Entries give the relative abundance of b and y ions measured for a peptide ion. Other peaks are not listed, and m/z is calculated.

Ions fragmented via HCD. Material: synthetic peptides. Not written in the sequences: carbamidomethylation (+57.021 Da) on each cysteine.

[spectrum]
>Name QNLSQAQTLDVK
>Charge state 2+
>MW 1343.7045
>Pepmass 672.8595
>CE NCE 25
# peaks
* 147.113 -> 260 (y1)
* 243.109 -> 480 (b2)
* 246.181 -> 428 (y2)
* 356.193 -> 312 (b3)
* 361.208 -> 299 (y3)
* 443.225 -> 104 (b4)
* 451.751 -> 26 (y8++)
* 474.292 -> 143 (y4)
* 495.267 -> 130 (y9++)
* 551.809 -> 52 (y10++)
* 571.283 -> 39 (b5)
* 575.340 -> 403 (y5)
* 608.830 -> 26 (y11++)
* 642.321 -> 52 (b6)
* 703.398 -> 351 (y6)
* 770.379 -> 39 (b7)
* 774.436 -> 818 (y7)
* 871.427 -> 26 (b8)
* 902.494 -> 390 (y8)
* 984.511 -> 26 (b9)
* 989.526 -> 1000 (y9)
* 1099.538 -> 65 (b10)
* 1102.610 -> 377 (y10)
* 1198.606 -> 39 (b11)
* 1216.653 -> 52 (y11)

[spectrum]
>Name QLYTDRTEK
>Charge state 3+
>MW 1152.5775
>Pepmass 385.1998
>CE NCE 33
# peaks
* 147.113 -> 561 (y1)
* 242.150 -> 33 (b2)
* 267.156 -> 121 (y4++)
* 276.155 -> 66 (y2)
* 324.669 -> 132 (y5++)
* 375.193 -> 714 (y6++)
* 377.203 -> 55 (y3)
* 405.213 -> 88 (b3)
* 439.722 -> 44 (b7++)
* 456.725 -> 517 (y7++)
* 504.243 -> 165 (b8++)
* 513.267 -> 44 (y8++)
* 533.304 -> 242 (y4)
* 621.288 -> 319 (b5)
* 648.331 -> 439 (y5)
* 749.379 -> 1000 (y6)
* 912.442 -> 110 (y7)

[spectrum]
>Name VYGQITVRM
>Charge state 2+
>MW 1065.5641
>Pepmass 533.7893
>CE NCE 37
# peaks
* 150.058 -> 20 (y1)
* 263.139 -> 130 (b2)
* 306.159 -> 50 (y2)
* 320.160 -> 20 (b3)
* 405.228 -> 40 (y3)
* 448.219 -> 10 (b4)
* 506.276 -> 260 (y4)
* 619.360 -> 250 (y5)
* 747.418 -> 100 (y6)
* 804.440 -> 1000 (y7)
* 967.503 -> 250 (y8)

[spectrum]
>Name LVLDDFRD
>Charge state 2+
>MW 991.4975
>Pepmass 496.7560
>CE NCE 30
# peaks
* 213.160 -> 330 (b2)
* 290.146 -> 10 (y2)
* 390.680 -> 20 (y6++)
* 437.214 -> 340 (y3)
* 552.241 -> 160 (y4)
* 667.268 -> 260 (y5)
* 780.352 -> 1000 (y6)
* 879.421 -> 120 (y7)

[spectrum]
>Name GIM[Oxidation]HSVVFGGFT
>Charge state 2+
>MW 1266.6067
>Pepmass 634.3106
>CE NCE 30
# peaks
* 120.066 -> 410 (y1)
* 171.113 -> 10 (b2)
* 267.134 -> 500 (y2)
* 318.148 -> 30 (b3)
* 324.155 -> 30 (y3)
* 370.692 -> 20 (b7++)
* 444.226 -> 20 (b8++)
* 455.207 -> 70 (b4)
* 472.737 -> 90 (b9++)
* 501.247 -> 160 (b10++)
* 528.245 -> 140 (y5)
* 542.239 -> 190 (b5)
* 574.781 -> 20 (b11++)
* 641.308 -> 400 (b6)
* 740.376 -> 700 (b7)
* 887.444 -> 310 (b8)
* 944.466 -> 140 (b9)
* 1001.487 -> 1000 (b10)
* 1148.556 -> 90 (b11)

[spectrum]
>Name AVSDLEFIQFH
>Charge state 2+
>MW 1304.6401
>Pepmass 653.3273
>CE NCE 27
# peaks
* 156.077 -> 210 (y1)
* 171.113 -> 740 (b2)
* 258.145 -> 140 (b3)
* 303.145 -> 310 (y2)
* 373.172 -> 230 (b4)
* 431.204 -> 300 (y3)
* 467.245 -> 50 (y7++)
* 486.256 -> 100 (b5)
* 544.288 -> 330 (y4)
* 568.275 -> 30 (y9++)
* 615.298 -> 80 (b6)
* 617.809 -> 20 (y10++)
* 691.356 -> 610 (y5)
* 762.367 -> 50 (b7)
* 820.399 -> 550 (y6)
* 875.451 -> 20 (b8)
* 933.483 -> 260 (y7)
* 1048.510 -> 210 (y8)
* 1135.542 -> 1000 (y9)